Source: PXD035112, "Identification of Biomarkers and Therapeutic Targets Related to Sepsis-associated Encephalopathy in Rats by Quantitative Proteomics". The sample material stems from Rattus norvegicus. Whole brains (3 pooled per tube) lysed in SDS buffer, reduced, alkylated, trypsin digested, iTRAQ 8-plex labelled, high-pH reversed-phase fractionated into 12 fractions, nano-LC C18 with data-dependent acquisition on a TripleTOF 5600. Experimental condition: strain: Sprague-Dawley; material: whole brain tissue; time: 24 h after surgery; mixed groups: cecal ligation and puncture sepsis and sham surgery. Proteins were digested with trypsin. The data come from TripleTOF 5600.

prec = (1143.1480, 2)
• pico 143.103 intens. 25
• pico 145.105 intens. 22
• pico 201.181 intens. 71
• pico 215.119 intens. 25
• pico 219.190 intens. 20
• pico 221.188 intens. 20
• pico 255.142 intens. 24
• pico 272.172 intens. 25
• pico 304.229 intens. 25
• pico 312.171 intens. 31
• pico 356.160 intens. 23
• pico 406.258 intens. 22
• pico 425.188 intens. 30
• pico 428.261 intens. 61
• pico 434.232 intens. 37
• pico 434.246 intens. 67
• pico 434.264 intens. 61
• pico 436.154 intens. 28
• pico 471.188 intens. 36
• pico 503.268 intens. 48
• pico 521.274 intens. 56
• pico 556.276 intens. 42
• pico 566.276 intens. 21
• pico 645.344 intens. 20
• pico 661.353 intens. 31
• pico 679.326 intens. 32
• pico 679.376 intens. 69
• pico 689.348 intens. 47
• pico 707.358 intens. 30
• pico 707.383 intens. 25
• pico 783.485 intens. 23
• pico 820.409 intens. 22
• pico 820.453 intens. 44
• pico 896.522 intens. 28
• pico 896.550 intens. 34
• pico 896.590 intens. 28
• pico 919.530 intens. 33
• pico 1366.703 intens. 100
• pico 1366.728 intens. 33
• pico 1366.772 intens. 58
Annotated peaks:
- y2-NH3, 255.142
- y2, 272.172
- y3-NH3, 312.171
- a1, 406.258
- y4, 428.261
- b2-H2O, 503.268
- a3, 679.376
- b3-H2O, 689.348
- b3, 707.358
- y7, 783.485
- b4, 820.453
- y8, 896.550
- b5, 919.530
- y13, 1366.728
Peptide call: [iTRAQ8plex]-ESWLVPGSNDLLLEVGPR
Confidence: fairly high
Modifications: an iTRAQ 8-plex tag on the N-terminus | Formula: C96[13C]7H165N26[15N]O31 | Explained intensity: 35% | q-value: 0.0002 | From protein: Phosphoribosylformylglycinamidine synthase (Pfas, D4AB17) | Residues: 76-93